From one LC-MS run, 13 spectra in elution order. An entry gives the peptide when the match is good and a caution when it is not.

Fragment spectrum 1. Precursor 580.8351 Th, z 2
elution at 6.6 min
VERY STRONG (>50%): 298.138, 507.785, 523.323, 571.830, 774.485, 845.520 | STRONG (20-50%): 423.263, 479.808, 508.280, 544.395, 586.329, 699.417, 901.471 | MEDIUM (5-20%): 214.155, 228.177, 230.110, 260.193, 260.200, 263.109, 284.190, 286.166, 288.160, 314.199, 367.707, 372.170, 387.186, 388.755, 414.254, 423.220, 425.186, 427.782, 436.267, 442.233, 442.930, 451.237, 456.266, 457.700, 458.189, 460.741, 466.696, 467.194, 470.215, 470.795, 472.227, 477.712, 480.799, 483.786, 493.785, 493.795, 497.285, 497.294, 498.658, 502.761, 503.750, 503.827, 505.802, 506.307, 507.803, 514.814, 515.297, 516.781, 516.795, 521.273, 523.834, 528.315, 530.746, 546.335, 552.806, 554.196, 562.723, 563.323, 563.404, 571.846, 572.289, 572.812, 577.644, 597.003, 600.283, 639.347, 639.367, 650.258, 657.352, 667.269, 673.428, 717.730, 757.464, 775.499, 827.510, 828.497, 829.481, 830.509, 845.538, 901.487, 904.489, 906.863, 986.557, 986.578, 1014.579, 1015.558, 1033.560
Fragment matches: {"260.20": "y2", "288.16": "a3", "298.14": "b3-H2O", "387.19": "b4", "414.25": "y7-H2O++", "423.26": "y7++", "442.23": "b8-H2O++", "451.24": "b8++", "470.80": "y8-H2O++", "479.81": "y8++", "507.79": "b9++", "514.81": "y9-NH3++", "515.30": "TERK internal", "523.32": "y9++", "544.40": "y4", "571.83": "precursor-H2O++", "673.43": "y5", "757.46": "y6-NH3", "774.49": "y6", "827.51": "y7-H2O", "828.50": "y7-NH3", "845.52": "y7", "901.47": "b8"}
Rank 1: DSLATERKIK
How sure: almost certain, 99%
Modified residues: none; Theoretical neutral mass: 1159.6561 Da; Matched intensity: 51%; Bonds covered: 8 of 9

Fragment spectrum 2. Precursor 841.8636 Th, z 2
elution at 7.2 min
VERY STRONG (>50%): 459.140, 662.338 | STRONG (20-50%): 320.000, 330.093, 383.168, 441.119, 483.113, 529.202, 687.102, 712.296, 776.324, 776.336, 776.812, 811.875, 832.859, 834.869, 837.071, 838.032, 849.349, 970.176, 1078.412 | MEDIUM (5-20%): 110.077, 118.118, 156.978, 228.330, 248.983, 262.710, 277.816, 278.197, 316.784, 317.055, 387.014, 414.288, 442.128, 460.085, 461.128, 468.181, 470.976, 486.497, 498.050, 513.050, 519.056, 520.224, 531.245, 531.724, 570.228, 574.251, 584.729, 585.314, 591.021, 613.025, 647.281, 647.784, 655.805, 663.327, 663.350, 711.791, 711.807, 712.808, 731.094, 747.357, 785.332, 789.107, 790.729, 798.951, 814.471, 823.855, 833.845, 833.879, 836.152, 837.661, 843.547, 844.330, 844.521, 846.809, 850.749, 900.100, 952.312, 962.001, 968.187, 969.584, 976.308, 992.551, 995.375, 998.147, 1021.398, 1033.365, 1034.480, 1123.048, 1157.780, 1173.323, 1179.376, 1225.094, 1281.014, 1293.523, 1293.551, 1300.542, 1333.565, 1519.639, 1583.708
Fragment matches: {"383.17": "b3", "520.22": "b4", "647.28": "b12++", "647.78": "b12++ isotope", "662.34": "y6", "711.79": "b13++", "776.32": "b14++", "832.86": "precursor-H2O++", "849.35": "b7", "1021.40": "b9", "1034.48": "y10", "1293.55": "b12", "1300.54": "y12"}
Rank 1: [Gln->pyro-Glu]-QRDHEAEGDSGKEEL
How sure: almost certain, 99%
Modified residues: cyclisation to pyroglutamate on the N-terminus; Theoretical neutral mass: 1681.7180 Da; Matched intensity: 19%; Bonds covered: 8 of 14

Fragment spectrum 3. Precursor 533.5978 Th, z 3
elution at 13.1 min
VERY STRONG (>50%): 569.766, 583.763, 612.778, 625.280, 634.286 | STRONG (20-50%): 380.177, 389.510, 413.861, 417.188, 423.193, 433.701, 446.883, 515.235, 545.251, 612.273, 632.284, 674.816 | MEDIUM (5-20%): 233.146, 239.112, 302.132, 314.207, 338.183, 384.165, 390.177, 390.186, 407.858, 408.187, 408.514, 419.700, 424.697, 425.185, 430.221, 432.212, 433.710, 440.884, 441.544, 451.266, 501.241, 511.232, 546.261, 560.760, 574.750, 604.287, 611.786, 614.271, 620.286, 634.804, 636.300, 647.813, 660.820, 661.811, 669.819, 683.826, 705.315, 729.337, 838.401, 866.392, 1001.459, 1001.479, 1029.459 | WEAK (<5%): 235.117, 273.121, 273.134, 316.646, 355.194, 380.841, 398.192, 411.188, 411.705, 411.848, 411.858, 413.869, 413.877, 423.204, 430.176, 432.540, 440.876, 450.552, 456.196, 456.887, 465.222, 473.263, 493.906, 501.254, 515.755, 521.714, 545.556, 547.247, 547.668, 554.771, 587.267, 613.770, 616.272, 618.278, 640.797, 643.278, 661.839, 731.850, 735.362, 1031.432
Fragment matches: {"233.15": "y2", "235.12": "PH internal", "273.13": "b5++", "314.21": "y3-H2O", "316.65": "b6++", "338.18": "HTV internal", "424.70": "b8-H2O++", "425.19": "b8-NH3++", "430.22": "b4", "433.70": "b8++", "451.27": "HTVL internal", "515.24": "b9++", "545.25": "b5", "574.75": "b10-H2O++", "583.76": "b10++", "604.29": "a6", "614.27": "b6-H2O", "625.28": "b11-H2O++", "632.28": "b6", "634.29": "b11++", "674.82": "b12-H2O++", "683.83": "b12++", "729.34": "b7", "731.85": "b13-NH3++", "735.36": "PHYHTV internal", "838.40": "a8", "866.39": "b8", "1001.46": "a9", "1029.46": "b9"}
Rank 1: RAMADSPHYHTVLT
How sure: almost certain, 99%
Modified residues: none; Theoretical neutral mass: 1597.7671 Da; Matched intensity: 46%; Bonds covered: 9 of 13

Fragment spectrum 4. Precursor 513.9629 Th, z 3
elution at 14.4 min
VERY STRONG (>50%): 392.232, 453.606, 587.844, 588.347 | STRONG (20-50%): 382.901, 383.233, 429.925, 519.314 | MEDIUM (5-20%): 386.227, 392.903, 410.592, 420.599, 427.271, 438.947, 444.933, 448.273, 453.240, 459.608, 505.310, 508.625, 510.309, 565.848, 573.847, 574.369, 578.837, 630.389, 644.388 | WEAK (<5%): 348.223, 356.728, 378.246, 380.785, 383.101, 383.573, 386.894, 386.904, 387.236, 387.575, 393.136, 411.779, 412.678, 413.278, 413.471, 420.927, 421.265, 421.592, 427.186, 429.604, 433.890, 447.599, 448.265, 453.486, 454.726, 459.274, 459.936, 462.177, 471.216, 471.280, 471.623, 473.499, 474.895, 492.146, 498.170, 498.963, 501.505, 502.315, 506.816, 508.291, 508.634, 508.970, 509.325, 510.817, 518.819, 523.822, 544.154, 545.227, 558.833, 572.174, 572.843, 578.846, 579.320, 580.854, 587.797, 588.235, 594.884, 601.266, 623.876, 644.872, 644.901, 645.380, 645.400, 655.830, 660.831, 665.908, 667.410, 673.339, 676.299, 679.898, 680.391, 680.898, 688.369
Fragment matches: {"427.27": "b7++", "508.29": "precursor-NH3+++", "508.63": "precursor-NH3+++ isotope", "510.31": "b9-H2O++", "519.31": "b9++", "578.84": "b10-H2O++", "587.84": "b10++", "588.35": "b10++ isotope", "644.39": "b11++", "679.90": "b12++"}
Rank 1: EKRRAVIPSHLAY
How sure: more likely than not, 70%

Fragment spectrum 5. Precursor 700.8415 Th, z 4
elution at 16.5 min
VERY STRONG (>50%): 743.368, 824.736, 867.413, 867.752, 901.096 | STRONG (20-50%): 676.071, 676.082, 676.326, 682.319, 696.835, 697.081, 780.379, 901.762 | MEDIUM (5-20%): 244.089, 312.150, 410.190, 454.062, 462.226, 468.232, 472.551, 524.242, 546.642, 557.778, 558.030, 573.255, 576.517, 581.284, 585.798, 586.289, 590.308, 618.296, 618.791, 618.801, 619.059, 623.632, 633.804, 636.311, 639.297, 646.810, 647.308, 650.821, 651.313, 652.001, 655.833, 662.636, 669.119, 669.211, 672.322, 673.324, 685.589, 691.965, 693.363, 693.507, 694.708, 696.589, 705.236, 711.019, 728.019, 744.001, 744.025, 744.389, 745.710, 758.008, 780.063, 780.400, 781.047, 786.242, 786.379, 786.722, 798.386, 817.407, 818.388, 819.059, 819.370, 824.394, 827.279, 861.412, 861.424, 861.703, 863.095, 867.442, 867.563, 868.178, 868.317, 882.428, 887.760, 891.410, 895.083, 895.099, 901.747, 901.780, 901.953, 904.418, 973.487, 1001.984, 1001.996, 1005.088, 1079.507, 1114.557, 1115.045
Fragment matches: {"312.15": "b3-H2O", "410.19": "y7++", "573.26": "b5", "581.28": "y10++", "623.63": "b16+++", "676.07": "y23++++", "676.33": "y23++++ isotope", "682.32": "y6", "696.59": "precursor-NH3++++", "696.84": "precursor-NH3++++ isotope", "697.08": "precursor-NH3++++ 2nd isotope", "711.02": "y18+++", "743.37": "y19+++", "819.37": "y7", "824.39": "y21+++", "867.41": "y22+++", "867.75": "y22+++ isotope", "901.10": "y23+++", "973.49": "y16++", "1002.00": "y17++", "1114.56": "y19++"}
Rank 1: VTEDQPQGHLQRYSTQIHSFREGS
How sure: highly likely, 90%
Modified residues: none; Theoretical neutral mass: 2799.3325 Da; Matched intensity: 42%; Bonds covered: 11 of 23

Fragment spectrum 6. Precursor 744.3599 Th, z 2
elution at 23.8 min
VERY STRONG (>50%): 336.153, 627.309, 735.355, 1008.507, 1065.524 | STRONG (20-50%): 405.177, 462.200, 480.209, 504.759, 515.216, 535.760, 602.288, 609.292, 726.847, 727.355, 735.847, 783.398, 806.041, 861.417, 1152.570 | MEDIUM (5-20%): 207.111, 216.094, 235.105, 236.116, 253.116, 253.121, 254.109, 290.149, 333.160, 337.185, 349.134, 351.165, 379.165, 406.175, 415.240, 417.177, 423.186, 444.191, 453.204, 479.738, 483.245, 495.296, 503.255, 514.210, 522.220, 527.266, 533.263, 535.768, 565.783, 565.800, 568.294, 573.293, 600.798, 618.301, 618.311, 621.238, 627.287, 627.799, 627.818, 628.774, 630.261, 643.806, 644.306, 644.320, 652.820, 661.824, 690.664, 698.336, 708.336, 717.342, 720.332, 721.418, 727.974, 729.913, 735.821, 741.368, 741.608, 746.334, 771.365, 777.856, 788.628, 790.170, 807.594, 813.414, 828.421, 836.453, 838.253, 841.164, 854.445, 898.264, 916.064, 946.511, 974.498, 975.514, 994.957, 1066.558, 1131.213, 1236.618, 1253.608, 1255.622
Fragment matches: {"207.11": "a2", "235.11": "b2", "253.12": "y2", "336.15": "b3", "349.13": "SSSS internal", "405.18": "b4-H2O", "423.19": "b4", "462.20": "b5-H2O", "480.21": "b5", "504.76": "y10++", "514.21": "y5", "533.26": "y11++", "565.78": "b12-H2O++", "609.29": "y6-H2O", "618.30": "b13++", "627.31": "y6", "652.82": "b14-H2O++", "661.82": "b14++", "735.36": "precursor-H2O++", "735.85": "precursor-NH3++", "783.40": "y7", "854.45": "y8", "861.42": "b9", "946.51": "a10", "974.50": "b10", "1008.51": "y10", "1065.52": "y11", "1152.57": "y12", "1253.61": "y13"}
Rank 1: SFTSGPGARISSSSF
How sure: almost certain, 99%
Modified residues: none; Theoretical neutral mass: 1486.7052 Da; Matched intensity: 48%; Bonds covered: 10 of 14

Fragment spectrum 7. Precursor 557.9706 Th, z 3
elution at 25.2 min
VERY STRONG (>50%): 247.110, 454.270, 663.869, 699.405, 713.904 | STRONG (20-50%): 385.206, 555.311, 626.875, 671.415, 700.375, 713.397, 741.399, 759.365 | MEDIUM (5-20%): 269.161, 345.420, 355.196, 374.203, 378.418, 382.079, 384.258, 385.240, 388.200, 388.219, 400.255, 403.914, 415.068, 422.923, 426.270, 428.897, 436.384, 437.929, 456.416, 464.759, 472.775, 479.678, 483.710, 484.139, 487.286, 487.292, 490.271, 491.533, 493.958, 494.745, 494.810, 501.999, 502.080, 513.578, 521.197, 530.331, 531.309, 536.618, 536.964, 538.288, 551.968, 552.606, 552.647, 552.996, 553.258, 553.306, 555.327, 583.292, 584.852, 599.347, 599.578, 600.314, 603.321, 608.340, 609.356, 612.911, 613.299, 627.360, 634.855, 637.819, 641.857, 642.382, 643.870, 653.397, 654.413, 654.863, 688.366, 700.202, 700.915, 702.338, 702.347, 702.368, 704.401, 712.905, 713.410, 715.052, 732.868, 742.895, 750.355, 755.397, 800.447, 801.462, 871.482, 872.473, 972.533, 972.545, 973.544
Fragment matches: {"247.11": "y2", "269.16": "b3-H2O", "355.20": "PKE internal", "374.20": "b4", "400.26": "KSAI internal", "454.27": "PKEV internal", "551.97": "precursor-H2O+++", "599.35": "b12++", "603.32": "y5", "653.40": "b7-H2O", "654.86": "b13-H2O++", "663.87": "b13++", "671.42": "b7", "700.38": "y6", "704.40": "b14-H2O++", "713.40": "b14++", "800.45": "b8", "871.48": "b9", "972.53": "b10"}
Rank 1: ASKSAILEATPKEVPM
How sure: almost certain, 99%
Modified residues: none; Theoretical neutral mass: 1670.8913 Da; Matched intensity: 33%; Bonds covered: 9 of 15

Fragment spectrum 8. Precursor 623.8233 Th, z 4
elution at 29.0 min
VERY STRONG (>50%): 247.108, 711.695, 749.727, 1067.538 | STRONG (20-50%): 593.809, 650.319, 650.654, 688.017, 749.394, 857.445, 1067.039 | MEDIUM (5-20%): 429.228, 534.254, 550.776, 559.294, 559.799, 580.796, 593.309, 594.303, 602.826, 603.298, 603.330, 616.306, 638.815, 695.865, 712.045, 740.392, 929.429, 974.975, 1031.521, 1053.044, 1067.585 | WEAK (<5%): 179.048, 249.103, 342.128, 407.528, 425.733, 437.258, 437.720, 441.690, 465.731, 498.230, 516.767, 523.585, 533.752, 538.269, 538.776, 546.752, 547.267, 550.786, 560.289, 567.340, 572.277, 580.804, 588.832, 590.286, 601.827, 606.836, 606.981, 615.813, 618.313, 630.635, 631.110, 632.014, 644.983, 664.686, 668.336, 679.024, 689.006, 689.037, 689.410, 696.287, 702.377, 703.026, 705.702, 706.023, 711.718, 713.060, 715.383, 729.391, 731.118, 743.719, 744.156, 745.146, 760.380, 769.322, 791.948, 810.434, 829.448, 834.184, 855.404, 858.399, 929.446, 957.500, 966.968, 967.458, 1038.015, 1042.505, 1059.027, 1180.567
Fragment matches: {"247.11": "y2", "429.23": "b7++", "602.83": "b10++", "603.33": "b10++ isotope", "616.31": "b5", "650.32": "b17+++", "650.65": "b17+++ isotope", "688.02": "b18+++", "703.03": "y19+++", "711.70": "b19+++", "729.39": "b6", "749.39": "b20+++", "749.73": "b20+++ isotope", "760.38": "b13++", "829.45": "a7", "857.45": "b7", "974.98": "b17++", "1031.52": "b18++", "1067.04": "b19++", "1067.54": "b19++ isotope", "1067.59": "b9"}
Rank 1: RQTTELQPLHGEESRADIAIPM
How sure: almost certain, 99%
Modified residues: none; Theoretical neutral mass: 2491.2489 Da; Matched intensity: 62%; Bonds covered: 11 of 21

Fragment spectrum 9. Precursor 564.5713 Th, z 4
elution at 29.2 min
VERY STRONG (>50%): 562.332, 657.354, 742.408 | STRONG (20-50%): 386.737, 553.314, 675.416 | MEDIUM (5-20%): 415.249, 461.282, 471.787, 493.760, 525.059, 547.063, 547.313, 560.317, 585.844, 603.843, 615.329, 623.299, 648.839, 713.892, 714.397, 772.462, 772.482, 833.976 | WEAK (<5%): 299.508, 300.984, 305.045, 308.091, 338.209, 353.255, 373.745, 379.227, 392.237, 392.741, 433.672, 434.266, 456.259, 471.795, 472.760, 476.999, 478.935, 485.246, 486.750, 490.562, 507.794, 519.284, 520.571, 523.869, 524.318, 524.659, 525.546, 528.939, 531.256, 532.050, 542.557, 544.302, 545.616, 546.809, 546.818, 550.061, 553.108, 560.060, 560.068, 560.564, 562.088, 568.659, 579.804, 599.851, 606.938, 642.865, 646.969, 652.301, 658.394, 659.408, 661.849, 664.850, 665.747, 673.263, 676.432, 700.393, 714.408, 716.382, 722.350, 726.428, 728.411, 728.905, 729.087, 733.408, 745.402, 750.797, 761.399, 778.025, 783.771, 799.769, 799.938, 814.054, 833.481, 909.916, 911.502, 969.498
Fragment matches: {"338.21": "y6++", "386.74": "y7++", "415.25": "y8++", "461.28": "y4", "471.79": "y9++", "485.25": "b8-NH3++", "493.76": "b8++", "525.55": "y19++++", "553.31": "b5", "560.07": "precursor-H2O++++", "560.32": "precursor-NH3++++", "560.56": "precursor-NH3++++ isotope", "562.33": "y5", "585.84": "y11++", "648.84": "b11-NH3++", "657.35": "b11++", "658.39": "y6-NH3", "675.42": "y6", "700.39": "y19+++", "713.89": "b12++", "714.40": "b12++ isotope", "716.38": "b6", "733.41": "b13-H2O++", "742.41": "b13++", "772.46": "y7", "969.50": "b8-NH3"}
Rank 1: RPAIDYNRVLDLGPITKRSA
How sure: almost certain, 99%
Modified residues: none; Theoretical neutral mass: 2254.2546 Da; Matched intensity: 63%; Bonds covered: 11 of 19

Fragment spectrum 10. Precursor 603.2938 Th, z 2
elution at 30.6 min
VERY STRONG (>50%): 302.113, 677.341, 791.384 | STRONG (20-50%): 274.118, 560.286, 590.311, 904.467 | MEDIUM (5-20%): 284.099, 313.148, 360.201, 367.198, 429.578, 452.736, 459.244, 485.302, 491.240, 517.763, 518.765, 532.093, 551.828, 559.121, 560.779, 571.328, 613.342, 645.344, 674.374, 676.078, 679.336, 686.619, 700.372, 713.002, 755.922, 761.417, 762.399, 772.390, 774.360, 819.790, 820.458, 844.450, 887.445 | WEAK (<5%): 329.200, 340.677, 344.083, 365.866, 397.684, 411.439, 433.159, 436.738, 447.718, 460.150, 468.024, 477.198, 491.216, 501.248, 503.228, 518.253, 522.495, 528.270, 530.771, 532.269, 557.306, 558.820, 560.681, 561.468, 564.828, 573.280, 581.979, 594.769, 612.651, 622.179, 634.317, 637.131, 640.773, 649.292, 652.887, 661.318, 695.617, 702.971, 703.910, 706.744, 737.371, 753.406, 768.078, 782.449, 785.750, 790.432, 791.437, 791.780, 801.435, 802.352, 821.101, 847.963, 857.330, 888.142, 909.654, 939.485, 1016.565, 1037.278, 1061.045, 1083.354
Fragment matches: {"274.12": "a2", "284.10": "b2-H2O", "302.11": "b2", "360.20": "y3", "452.74": "y8++", "491.24": "y4", "501.25": "WINS internal", "573.28": "y5-NH3", "590.31": "y5", "594.77": "precursor-NH3++", "677.34": "y6", "774.36": "y7-NH3", "791.38": "y7", "887.45": "y8-NH3", "904.47": "y8"}
Rank 1: DWINSVMARN
How sure: almost certain, 99%
Modified residues: none; Theoretical neutral mass: 1204.5659 Da; Matched intensity: 49%; Bonds covered: 6 of 9

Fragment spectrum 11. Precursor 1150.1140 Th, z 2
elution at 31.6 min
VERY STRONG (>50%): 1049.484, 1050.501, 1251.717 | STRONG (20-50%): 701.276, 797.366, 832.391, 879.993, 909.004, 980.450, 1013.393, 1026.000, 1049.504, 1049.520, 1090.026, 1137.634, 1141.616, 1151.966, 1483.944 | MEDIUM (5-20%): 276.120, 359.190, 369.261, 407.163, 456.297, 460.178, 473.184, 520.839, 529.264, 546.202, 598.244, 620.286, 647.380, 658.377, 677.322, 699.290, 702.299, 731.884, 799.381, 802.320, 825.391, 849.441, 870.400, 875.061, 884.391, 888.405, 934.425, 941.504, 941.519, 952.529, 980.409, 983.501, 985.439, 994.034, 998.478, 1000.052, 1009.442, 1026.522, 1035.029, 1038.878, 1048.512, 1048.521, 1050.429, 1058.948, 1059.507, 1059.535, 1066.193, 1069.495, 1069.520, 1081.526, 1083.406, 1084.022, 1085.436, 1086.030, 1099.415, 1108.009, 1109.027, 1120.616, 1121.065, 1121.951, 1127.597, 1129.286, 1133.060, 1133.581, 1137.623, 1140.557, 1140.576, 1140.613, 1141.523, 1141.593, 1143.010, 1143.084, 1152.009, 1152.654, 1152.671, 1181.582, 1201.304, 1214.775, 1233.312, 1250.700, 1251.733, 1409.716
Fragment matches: {"369.26": "b3", "456.30": "b4", "879.99": "b17++", "934.43": "y9-H2O", "941.52": "b9", "1000.05": "b20-H2O++", "1035.03": "y20-H2O++", "1049.48": "y10", "1120.62": "b11-NH3", "1137.63": "b11", "1141.59": "precursor-NH3++", "1250.70": "b12"}
Rank 1: LVRSSNNLGPVLPPTNVGSNTY
How sure: highly likely, 90%
Modified residues: none; Theoretical neutral mass: 2298.1968 Da; Matched intensity: 16%; Bonds covered: 6 of 21

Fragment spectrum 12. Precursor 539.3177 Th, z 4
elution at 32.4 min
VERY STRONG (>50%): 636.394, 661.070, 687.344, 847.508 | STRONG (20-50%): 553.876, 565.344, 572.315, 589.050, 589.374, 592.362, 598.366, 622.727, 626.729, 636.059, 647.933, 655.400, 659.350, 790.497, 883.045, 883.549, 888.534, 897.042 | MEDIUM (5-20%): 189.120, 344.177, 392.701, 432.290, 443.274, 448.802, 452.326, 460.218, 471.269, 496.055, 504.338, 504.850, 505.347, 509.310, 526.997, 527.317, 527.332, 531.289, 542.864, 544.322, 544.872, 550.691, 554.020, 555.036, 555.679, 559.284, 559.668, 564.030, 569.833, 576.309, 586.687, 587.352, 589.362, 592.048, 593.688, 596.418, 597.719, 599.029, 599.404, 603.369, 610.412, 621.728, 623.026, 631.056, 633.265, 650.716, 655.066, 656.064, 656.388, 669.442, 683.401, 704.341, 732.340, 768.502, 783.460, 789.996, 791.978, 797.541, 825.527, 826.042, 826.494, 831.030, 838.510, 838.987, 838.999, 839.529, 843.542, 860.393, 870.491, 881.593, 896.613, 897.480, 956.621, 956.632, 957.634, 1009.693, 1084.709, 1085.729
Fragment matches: {"189.12": "y2", "432.29": "y12+++", "452.33": "PIKL internal", "460.22": "DTSR internal", "471.27": "SRVQ internal", "496.06": "y18++++", "542.86": "y10++", "589.05": "y16+++", "599.40": "y11++", "622.73": "y17+++", "623.03": "b16+++", "633.27": "b5", "647.93": "y12++", "661.07": "y18+++", "704.34": "a6", "732.34": "b6", "825.53": "y8-H2O", "831.03": "y15-NH3++", "843.54": "y8", "860.39": "b7", "956.62": "y9", "1084.71": "y10"}
Rank 1: [Acetyl]-MDTSRVQPIKLARVTKVLG
How sure: almost certain, 99%
Modified residues: acetylation on the N-terminus; Theoretical neutral mass: 2153.2354 Da; Matched intensity: 23%; Bonds covered: 12 of 18

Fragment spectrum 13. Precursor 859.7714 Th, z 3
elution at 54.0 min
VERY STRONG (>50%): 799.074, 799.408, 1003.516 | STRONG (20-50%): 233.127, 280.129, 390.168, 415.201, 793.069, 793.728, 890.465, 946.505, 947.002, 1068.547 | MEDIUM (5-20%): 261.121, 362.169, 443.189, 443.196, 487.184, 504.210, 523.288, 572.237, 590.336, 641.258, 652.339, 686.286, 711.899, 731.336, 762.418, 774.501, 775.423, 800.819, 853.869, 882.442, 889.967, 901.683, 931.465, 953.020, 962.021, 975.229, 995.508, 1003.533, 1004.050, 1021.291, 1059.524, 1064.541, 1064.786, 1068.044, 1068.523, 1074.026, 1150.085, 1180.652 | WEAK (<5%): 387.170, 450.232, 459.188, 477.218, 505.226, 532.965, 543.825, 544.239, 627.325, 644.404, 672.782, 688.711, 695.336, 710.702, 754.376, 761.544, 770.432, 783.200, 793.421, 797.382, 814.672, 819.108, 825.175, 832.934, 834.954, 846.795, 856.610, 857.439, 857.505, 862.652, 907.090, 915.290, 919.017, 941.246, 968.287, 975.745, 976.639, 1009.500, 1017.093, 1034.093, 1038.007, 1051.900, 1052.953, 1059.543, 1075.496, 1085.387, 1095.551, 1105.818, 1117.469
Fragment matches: {"280.13": "b3", "415.20": "a4", "443.19": "b4", "544.24": "a5", "572.24": "b5", "590.34": "y10++", "686.29": "b6", "775.42": "y13++", "799.07": "y20+++", "799.41": "y20+++ isotope", "832.93": "y14++", "889.97": "y15++", "946.51": "y16++", "947.00": "y16++ isotope", "1003.52": "y17++", "1059.52": "y18-NH3++", "1068.04": "y18++", "1068.55": "y18++ isotope"}
Rank 1: [Gln->pyro-Glu]-QAPYENLNDQELGEYLARMLVK
How sure: highly likely, 90%
Modified residues: cyclisation to pyroglutamate on the N-terminus; Theoretical neutral mass: 2576.2581 Da; Matched intensity: 43%; Bonds covered: 9 of 21

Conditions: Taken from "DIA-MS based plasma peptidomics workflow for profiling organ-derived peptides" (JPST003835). This one is from Mus musculus. Sample details: material: pancreas; extract: endogenous peptide extract. The experiment did not involve protease digestion of the sample. Instrument = timsTOF HT.